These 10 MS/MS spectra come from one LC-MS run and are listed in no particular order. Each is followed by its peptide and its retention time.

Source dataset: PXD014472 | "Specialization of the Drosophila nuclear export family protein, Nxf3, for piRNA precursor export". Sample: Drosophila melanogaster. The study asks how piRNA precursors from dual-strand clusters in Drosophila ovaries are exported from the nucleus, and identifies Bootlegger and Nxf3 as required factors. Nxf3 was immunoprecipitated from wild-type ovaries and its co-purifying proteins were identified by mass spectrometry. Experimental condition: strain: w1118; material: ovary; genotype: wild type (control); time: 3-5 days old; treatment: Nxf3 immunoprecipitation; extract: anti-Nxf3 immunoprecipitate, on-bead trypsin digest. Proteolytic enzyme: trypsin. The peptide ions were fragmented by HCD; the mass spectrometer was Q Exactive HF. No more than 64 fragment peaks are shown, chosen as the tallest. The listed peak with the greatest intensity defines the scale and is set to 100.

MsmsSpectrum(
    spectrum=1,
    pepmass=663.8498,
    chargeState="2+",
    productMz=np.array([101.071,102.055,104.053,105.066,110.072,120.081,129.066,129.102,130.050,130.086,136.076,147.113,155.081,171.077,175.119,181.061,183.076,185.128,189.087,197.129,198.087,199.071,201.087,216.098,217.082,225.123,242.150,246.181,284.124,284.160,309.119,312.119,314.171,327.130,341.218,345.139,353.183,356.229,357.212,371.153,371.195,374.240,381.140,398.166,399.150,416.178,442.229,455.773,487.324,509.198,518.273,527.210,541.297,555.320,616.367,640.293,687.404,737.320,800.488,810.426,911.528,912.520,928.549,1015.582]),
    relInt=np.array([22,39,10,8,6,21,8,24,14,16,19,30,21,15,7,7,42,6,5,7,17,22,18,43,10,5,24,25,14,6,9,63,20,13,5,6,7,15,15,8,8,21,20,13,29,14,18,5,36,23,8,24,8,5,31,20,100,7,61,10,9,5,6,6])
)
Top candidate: [Gln->pyro-Glu]-QAESQIAELQVK (confident)
Marked peaks: 101.071 imm. Q | 102.055 imm. E | 129.102 y1-H2O | 130.086 y1-NH3 | 147.113 y1 | 155.081 a2 | 183.076 b2 | 185.128 internal IA | 189.087 internal ES-CO | 198.087 internal SQ-H2O | 199.071 internal ES-H2O | 201.087 internal AE | 216.098 internal SQ | 217.082 internal ES | 242.150 internal QI | 246.181 y2 | 284.124 a3 | 312.119 b3 | 314.171 internal IAE | 327.130 internal ESQ-H2O | 341.218 internal LQV | 345.139 internal ESQ | 353.183 internal ELQ-H2O | 356.229 y3-H2O | 357.212 y3-NH3 | 371.153 a4 | 371.195 internal ELQ | 374.240 y3 | 381.140 b4-H2O | 399.150 b4 | 416.178 internal AESQ | 442.229 internal QIAE | 455.773 y8-H2O++ | 487.324 y4 | 509.198 b5-H2O | 527.210 b5 | 616.367 y5 | 640.293 b6 | 687.404 y6 | 800.488 y7 | 911.528 y8-NH3 | 928.549 y8 | 1015.582 y9
Eluted at 49.1 min

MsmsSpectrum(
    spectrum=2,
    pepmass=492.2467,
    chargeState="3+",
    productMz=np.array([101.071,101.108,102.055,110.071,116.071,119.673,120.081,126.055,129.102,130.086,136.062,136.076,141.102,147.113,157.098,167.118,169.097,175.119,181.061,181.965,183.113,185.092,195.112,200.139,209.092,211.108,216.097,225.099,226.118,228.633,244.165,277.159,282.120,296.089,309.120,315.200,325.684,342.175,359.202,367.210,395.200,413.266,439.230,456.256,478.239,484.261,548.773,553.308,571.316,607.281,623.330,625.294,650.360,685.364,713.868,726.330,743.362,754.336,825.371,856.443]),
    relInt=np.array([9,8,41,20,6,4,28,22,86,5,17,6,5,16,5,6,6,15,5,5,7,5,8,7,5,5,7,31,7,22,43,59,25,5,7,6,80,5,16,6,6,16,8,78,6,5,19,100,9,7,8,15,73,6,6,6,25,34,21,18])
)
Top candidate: SHGLTEEAPPPPSR (confident)
Marked peaks: 102.055 imm. E | 110.071 imm. H | 141.102 internal AP-CO | 157.098 internal PS-CO | 167.118 internal PP-CO | 169.097 internal AP | 175.119 y1 | 185.092 internal PS | 195.112 internal PP | 225.099 b2 | 228.633 y4++ | 277.159 y5++ | 282.120 b3 | 325.684 y6++ | 342.175 y3-NH3 | 359.202 y3 | 367.210 a4 | 395.200 b4 | 439.230 y4-NH3 | 456.256 y4 | 478.239 b5-H2O | 553.308 y5 | 607.281 b6-H2O | 625.294 b6 | 650.360 y6 | 754.336 b7 | 825.371 b8
Eluted at 21.8 min

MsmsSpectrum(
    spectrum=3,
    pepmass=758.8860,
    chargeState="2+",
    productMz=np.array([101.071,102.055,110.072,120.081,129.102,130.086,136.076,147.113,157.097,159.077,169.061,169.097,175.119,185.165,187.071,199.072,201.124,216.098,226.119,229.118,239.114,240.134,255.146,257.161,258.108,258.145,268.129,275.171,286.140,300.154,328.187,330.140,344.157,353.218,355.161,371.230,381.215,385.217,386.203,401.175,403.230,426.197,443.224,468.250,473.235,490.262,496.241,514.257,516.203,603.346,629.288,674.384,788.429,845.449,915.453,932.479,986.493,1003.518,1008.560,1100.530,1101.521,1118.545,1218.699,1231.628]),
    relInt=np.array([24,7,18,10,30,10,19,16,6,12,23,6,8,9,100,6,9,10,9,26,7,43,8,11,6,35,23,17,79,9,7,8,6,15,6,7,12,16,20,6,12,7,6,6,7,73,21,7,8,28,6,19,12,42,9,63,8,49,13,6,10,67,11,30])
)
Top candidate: EGVLDASGNALSQQK (confident)
Marked peaks: 101.071 imm. Q | 102.055 a1 | 129.102 y1-H2O | 130.086 y1-NH3 | 147.113 y1 | 157.097 internal GV | 159.077 a2 | 169.061 b2-H2O | 187.071 b2 | 201.124 internal LS | 216.098 internal SQ | 229.118 internal LD | 257.161 y2-H2O | 258.145 a3 | 268.129 b3-H2O | 275.171 y2 | 286.140 b3 | 300.154 internal LDA | 328.187 internal VLD | 330.140 internal ASGN | 344.157 internal SQQ | 381.215 b4-H2O | 385.217 y3-H2O | 386.203 y3-NH3 | 403.230 y3 | 473.235 y4-NH3 | 490.262 y4 | 496.241 b5-H2O | 514.257 b5 | 603.346 y5 | 674.384 y6 | 788.429 y7 | 845.449 y8 | 915.453 y9-NH3 | 932.479 y9 | 986.493 y10-NH3 | 1003.518 y10 | 1100.530 y11-H2O | 1101.521 y11-NH3 | 1118.545 y11 | 1231.628 y12
Eluted at 36.0 min

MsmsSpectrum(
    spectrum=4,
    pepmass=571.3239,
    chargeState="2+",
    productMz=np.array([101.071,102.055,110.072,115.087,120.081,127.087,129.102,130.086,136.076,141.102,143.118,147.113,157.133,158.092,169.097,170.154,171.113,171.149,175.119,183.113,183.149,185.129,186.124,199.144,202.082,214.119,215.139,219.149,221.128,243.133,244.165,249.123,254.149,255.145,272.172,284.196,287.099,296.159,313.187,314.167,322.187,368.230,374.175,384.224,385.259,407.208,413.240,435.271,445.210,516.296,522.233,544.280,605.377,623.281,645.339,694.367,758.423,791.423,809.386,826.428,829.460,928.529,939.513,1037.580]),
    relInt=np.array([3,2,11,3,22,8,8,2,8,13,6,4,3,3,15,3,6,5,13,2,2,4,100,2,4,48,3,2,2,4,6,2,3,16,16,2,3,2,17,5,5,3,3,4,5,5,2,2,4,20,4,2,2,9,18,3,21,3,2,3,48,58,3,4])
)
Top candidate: NVVALEMLPR (confident)
Marked peaks: 102.055 imm. E | 143.118 internal VA-CO | 157.133 internal AL-CO | 158.092 y1-NH3 | 171.113 internal VA | 171.149 internal VV-CO | 175.119 y1 | 185.129 internal AL | 186.124 a2 | 199.144 internal VV | 214.119 b2 | 215.139 internal LE-CO | 243.133 internal LE | 255.145 y2-NH3 | 272.172 y2 | 284.196 internal VAL | 296.159 b3-NH3 | 313.187 b3 | 314.167 y5-H2O++ | 368.230 y3-NH3 | 374.175 internal LEM | 384.224 b4 | 385.259 y3 | 413.240 internal VALE | 445.210 internal ALEM | 516.296 y4 | 645.339 y5 | 758.423 y6 | 829.460 y7 | 928.529 y8
Eluted at 53.2 min

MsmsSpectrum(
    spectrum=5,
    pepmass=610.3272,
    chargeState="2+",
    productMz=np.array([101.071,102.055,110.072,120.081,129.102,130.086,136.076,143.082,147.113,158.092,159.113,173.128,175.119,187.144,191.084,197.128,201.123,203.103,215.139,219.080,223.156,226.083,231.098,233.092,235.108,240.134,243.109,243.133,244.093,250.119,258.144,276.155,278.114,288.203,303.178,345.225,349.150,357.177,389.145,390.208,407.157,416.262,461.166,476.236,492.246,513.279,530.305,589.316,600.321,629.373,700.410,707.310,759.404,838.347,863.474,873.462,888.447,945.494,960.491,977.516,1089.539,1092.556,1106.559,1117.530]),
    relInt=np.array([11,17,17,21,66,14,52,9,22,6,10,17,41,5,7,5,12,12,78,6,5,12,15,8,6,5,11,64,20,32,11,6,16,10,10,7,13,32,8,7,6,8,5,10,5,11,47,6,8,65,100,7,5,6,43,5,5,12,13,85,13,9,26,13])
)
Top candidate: IENYAVNQLR (confident)
Marked peaks: 101.071 imm. Q | 102.055 imm. E | 136.076 imm. Y | 158.092 y1-NH3 | 175.119 y1 | 215.139 a2 | 226.083 internal EN-H2O | 235.108 internal YA | 243.109 internal NQ | 243.133 b2 | 244.093 internal EN | 250.119 internal NY-CO | 278.114 internal NY | 288.203 y2 | 349.150 internal NYA | 357.177 b3 | 389.145 internal ENY-H2O | 407.157 internal ENY | 416.262 y3 | 513.279 y4-NH3 | 530.305 y4 | 629.373 y5 | 700.410 y6 | 863.474 y7 | 960.491 y8-NH3 | 977.516 y8 | 1089.539 y9-NH3 | 1106.559 y9
Eluted at 33.7 min

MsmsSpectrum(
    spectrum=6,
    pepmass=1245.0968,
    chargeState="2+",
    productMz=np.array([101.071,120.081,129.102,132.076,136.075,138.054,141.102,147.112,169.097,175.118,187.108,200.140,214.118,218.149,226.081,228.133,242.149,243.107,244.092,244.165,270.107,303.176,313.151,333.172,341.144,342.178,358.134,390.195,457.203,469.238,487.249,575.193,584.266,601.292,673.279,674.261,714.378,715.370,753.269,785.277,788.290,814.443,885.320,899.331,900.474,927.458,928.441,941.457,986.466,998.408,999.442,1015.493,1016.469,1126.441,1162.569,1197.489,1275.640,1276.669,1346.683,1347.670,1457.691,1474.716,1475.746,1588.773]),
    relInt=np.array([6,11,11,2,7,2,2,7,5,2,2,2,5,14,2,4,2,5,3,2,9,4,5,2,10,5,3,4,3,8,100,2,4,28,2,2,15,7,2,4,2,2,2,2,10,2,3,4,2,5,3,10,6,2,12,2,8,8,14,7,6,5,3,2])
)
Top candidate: VNQDTDDNLQALFDSVLNPGDAK (confident)
Marked peaks: 101.071 imm. Q | 120.081 imm. F | 129.102 y1-H2O | 147.112 y1 | 169.097 internal SV-H2O | 187.108 internal SV | 200.140 y2-H2O | 214.118 b2 | 218.149 y2 | 228.133 internal NL | 242.149 internal LQ | 243.107 internal NQ | 244.092 internal QD | 270.107 internal PGD | 333.172 y3 | 341.144 internal PGDA | 342.178 b3 | 358.134 internal NQD | 390.195 y4 | 457.203 b4 | 469.238 y5-H2O | 487.249 y5 | 584.266 y6-NH3 | 601.292 y6 | 673.279 b6 | 714.378 y7 | 788.290 b7 | 885.320 b8-NH3 | 900.474 y9 | 998.408 b9-NH3 | 1015.493 y10 | 1162.569 y11 | 1197.489 b11-NH3 | 1275.640 y12 | 1346.683 y13
Eluted at 80.4 min

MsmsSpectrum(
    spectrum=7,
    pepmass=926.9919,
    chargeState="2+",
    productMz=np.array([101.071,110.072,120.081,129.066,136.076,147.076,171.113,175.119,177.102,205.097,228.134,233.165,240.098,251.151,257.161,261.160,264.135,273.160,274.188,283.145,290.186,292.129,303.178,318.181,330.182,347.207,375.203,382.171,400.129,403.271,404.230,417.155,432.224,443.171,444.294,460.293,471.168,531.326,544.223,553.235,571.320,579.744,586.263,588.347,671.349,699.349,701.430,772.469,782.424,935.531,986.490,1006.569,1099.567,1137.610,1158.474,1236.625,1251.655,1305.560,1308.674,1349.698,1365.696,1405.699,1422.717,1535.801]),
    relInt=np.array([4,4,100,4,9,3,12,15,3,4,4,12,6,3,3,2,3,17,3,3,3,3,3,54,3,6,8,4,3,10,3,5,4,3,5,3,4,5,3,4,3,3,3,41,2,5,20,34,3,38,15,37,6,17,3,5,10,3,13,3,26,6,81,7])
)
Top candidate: IGFIGGGNMAYAIGSGLVR (confident)
Marked peaks: 120.081 imm. F | 136.076 imm. Y | 171.113 b2 | 175.119 y1 | 177.102 internal GF-CO | 205.097 internal GF | 228.134 internal IGG | 233.165 internal FI-CO | 257.161 y2-NH3 | 261.160 internal FI | 274.188 y2 | 290.186 a3 | 318.181 b3 | 375.203 internal GFIG | 444.294 y4 | 531.326 y5 | 571.320 y6-NH3 | 588.347 y6 | 699.349 b8-NH3 | 701.430 y7 | 772.469 y8 | 935.531 y9 | 1006.569 y10 | 1137.610 y11 | 1251.655 y12 | 1308.674 y13 | 1365.696 y14 | 1405.699 y15-NH3 | 1422.717 y15 | 1535.801 y16
Eluted at 68.5 min

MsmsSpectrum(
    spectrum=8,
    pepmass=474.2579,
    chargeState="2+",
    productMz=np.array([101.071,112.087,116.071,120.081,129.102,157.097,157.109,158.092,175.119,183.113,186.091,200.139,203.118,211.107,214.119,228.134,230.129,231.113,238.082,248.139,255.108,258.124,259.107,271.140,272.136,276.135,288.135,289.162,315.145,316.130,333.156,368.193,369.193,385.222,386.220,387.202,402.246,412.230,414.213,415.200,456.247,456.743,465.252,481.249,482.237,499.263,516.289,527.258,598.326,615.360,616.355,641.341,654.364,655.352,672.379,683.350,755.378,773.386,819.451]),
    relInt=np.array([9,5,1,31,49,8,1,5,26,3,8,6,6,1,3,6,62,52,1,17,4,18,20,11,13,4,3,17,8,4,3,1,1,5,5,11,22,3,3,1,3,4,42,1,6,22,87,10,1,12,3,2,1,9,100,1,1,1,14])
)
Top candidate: QFGVNLNR (confident)
Marked peaks: 101.071 a1 | 112.087 imm. R-NH3 | 120.081 imm. F | 129.102 internal GV-CO | 157.097 internal GV | 157.109 y1-H2O | 158.092 y1-NH3 | 175.119 y1 | 200.139 internal NL-CO | 214.119 internal VN | 228.134 internal NL | 248.139 a2 | 258.124 b2-H2O | 259.107 b2-NH3 | 271.140 internal GVN | 272.136 y2-NH3 | 276.135 b2 | 289.162 y2 | 315.145 b3-H2O | 316.130 b3-NH3 | 333.156 b3 | 385.222 y3-NH3 | 402.246 y3 | 414.213 b4-H2O | 415.200 b4-NH3 | 465.252 prec-H2O++ | 499.263 y4-NH3 | 516.289 y4 | 598.326 y5-NH3 | 615.360 y5 | 641.341 b6-H2O | 655.352 y6-NH3 | 672.379 y6 | 755.378 b7-H2O | 819.451 y7
Eluted at 33.8 min

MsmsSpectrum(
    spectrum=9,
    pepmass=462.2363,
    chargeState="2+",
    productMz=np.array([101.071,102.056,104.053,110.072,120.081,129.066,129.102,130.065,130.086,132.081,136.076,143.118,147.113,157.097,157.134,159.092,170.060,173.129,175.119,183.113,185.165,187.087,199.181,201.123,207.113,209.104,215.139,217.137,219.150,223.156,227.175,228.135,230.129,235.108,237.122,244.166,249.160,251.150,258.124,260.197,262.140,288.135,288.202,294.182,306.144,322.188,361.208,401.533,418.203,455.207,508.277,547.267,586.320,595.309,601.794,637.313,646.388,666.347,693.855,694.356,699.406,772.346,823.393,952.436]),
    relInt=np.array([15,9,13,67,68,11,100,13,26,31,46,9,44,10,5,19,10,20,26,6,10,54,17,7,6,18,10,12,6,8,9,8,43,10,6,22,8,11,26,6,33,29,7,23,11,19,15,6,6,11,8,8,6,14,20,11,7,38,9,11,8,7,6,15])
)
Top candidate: AWASFVDK (confident)
Marked peaks: 120.081 imm. F | 129.102 y1-H2O | 130.086 y1-NH3 | 147.113 y1 | 159.092 imm. W | 230.129 a2 | 258.124 b2 | 262.140 y2 | 288.135 internal ASF-H2O | 306.144 internal ASF | 361.208 y3 | 418.203 y7-NH3++ | 508.277 y4 | 595.309 y5 | 666.347 y6
Eluted at 40.5 min

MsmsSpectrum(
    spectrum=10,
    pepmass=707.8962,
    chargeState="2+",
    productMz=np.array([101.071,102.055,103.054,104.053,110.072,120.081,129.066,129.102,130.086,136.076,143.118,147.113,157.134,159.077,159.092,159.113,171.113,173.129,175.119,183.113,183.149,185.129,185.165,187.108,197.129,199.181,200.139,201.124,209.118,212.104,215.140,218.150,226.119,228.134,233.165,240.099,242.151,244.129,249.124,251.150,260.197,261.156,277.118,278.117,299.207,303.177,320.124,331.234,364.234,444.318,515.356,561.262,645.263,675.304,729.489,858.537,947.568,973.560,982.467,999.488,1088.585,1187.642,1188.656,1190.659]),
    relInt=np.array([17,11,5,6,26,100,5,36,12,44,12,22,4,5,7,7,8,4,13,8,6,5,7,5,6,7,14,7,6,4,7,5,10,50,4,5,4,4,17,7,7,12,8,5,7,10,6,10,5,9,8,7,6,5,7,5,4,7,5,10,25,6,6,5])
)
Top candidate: GGLVDDETLALALK (confident)
Marked peaks: 102.055 imm. E | 129.102 y1-H2O | 130.086 y1-NH3 | 147.113 y1 | 200.139 a3 | 228.134 b3 | 260.197 y2 | 331.234 y3 | 444.318 y4 | 515.356 y5 | 729.489 y7 | 858.537 y8 | 973.560 y9 | 1088.585 y10 | 1187.642 y11 | 1188.656 y11 isotope
Eluted at 61.0 min